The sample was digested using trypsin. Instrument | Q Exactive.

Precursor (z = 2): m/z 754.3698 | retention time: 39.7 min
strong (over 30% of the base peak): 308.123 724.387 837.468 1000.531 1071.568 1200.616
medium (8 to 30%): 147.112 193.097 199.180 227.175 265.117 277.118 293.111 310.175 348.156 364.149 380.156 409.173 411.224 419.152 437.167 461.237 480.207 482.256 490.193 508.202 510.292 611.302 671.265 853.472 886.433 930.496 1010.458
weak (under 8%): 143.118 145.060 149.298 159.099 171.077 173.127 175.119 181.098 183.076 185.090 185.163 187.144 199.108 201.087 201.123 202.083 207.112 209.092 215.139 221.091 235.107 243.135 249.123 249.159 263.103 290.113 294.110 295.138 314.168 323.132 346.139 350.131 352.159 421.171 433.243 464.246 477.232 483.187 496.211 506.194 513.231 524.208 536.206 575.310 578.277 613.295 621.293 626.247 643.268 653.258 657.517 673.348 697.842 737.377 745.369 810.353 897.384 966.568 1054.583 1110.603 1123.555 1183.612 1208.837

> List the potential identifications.
SGYEAYILEATYK
Match probability: 99%

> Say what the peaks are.
* 145.060 = b2
* 147.112 = y1
* 183.076 = int EA-H2O
* 193.097 = int GY-CO
* 199.180 = int IL-CO
* 201.087 = int EA
* 207.112 = int AY-CO
* 215.139 = int LE-CO
* 221.091 = int GY
* 227.175 = int IL
* 235.107 = int AY
* 243.135 = int LE
* 265.117 = int TY
* 290.113 = b3-H2O
* 293.111 = int YE
* 308.123 = b3
* 310.175 = y2
* 314.168 = int LEA
* 346.139 = int YEA-H2O
* 350.131 = int GYE
* 364.149 = int YEA
* 409.173 = a4
* 411.224 = y3
* 419.152 = b4-H2O
* 421.171 = int GYEA
* 437.167 = b4
* 464.246 = y4-H2O
* 477.232 = int EAYI
* 480.207 = a5
* 482.256 = y4
* 490.193 = b5-H2O
* 508.202 = b5
* 611.302 = y5
* 643.268 = a6
* 653.258 = b6-H2O
* 671.265 = b6
* 724.387 = y6
* 745.369 = precursor-H2O²⁺
* 837.468 = y7
* 1000.531 = y8
* 1071.568 = y9
* 1200.616 = y10

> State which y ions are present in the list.
y1, y2, y3, y4, y5, y6, y7, y8, y9 and y10.

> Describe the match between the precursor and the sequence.
Error +0.5 ppm vs. calculated m/z 754.3694.

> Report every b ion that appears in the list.
b2, b3, b4, b5 and b6.